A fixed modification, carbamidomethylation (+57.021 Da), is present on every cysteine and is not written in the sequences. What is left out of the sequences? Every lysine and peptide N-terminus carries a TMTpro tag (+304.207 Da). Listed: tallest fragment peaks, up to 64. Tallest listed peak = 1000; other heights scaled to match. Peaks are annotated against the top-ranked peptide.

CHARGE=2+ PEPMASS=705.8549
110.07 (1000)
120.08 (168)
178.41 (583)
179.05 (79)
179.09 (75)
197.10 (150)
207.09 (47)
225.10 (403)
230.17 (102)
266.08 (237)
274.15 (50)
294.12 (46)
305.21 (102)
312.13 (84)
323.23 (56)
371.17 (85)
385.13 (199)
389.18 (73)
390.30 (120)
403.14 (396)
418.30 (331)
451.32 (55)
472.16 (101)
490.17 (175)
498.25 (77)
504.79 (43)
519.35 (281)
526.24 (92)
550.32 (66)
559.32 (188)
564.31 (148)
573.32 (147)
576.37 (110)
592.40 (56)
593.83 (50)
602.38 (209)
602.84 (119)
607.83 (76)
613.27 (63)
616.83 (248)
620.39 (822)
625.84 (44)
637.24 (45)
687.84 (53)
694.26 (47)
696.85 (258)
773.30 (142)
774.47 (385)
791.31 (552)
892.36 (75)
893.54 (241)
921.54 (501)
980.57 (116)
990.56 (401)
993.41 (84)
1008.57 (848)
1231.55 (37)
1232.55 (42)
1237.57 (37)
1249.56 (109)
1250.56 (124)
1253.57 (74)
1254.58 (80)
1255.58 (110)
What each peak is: Imm-H at 110.07 | Imm-F at 120.08 | y1 at 179.05 | SH-28 internal at 197.10 | SH-18 internal at 207.09 | SH internal at 225.10 | y2 at 266.08 | SHS-18 internal at 294.12 | tag ion at 305.21 | SHS internal at 312.13 | y3-18 at 385.13 | PGFS internal at 389.18 | a1 at 390.30 | y3 at 403.14 | b1 at 418.30 | y4-18 at 472.16 | y4 at 490.17 | b2 at 519.35 | PGFSH internal at 526.24 | b8-18^2 at 564.31 | b8^2 at 573.32 | a3 at 592.40 | b3-18 at 602.38 | b9-18^2 at 607.83 | PGFSHS internal at 613.27 | b9^2 at 616.83 | b3 at 620.39 | y5 at 637.24 | y6 at 694.26 | precursor-18^2 at 696.85 | y7-18 at 773.30 | b5 at 774.47 | y7 at 791.31 | y8 at 892.36 | a6 at 893.54 | b6 at 921.54 | a7 at 980.57 | b7-18 at 990.56 | y9 at 993.41 | b7 at 1008.57
Best hit: LTTPGFSHSC
Est. probability: 99%
Precursor error: +1.3 ppm
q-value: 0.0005
Protein: Dipeptidyl peptidase 9 (DPP9, Q86TI2)
Species: Homo sapiens
Observed mass: 1409.695 Da
Specificity: one end was not made by the enzyme
Stretches of unproven order: none

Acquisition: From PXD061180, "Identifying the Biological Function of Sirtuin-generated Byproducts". The biological material was derived from Homo sapiens. Sample details: strain: HCT116; material: cell lysate; extract: soluble fraction after 48-58 °C heat gradient; multiplexed treatments: water control, O-acetyl-ADP-ribose, ADP-ribose, nicotinamide, NAD, AMP (1 mM each). The protease used was trypsin. The peptide ions were fragmented by HCD; the mass spectrometer was Orbitrap Fusion Lumos.